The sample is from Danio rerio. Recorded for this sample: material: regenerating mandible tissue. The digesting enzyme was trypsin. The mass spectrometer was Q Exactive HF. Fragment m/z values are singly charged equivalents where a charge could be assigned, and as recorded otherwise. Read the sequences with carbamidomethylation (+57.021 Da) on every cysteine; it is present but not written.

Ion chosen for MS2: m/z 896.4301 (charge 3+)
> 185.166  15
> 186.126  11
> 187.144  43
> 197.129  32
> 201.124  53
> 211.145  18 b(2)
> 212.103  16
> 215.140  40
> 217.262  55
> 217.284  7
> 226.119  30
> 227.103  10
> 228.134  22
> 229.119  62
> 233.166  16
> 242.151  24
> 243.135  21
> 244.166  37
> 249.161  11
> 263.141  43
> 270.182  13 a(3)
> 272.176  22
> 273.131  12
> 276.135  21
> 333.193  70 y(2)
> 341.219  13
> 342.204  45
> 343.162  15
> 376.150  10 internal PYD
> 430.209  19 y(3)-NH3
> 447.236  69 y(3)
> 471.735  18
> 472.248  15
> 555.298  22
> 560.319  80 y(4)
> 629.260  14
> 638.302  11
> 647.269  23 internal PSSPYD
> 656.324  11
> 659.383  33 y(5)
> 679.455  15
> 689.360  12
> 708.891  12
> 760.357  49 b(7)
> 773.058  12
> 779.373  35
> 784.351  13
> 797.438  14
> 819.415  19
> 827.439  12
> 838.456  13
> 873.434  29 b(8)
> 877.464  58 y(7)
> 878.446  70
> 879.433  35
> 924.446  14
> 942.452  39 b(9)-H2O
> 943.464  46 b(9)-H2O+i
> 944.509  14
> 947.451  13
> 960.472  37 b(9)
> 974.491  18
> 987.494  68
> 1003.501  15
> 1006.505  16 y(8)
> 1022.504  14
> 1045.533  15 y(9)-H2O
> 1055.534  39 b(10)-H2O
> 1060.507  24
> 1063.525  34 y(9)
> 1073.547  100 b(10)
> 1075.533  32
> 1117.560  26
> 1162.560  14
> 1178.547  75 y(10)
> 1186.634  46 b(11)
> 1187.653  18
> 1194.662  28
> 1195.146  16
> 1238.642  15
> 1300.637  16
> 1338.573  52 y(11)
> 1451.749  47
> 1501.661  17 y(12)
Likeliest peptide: LPSSPYDISLLYCDGESMVLNWK (prob. 0.99)
Mods: only the fixed ones
Chemical formula: C121H183N27O38S2
Monoisotopic mass: 2686.2659 Da
Species: Danio rerio
Residues whose order the peaks leave open: L1-P2, S3-D7, S17-M18, W22-K23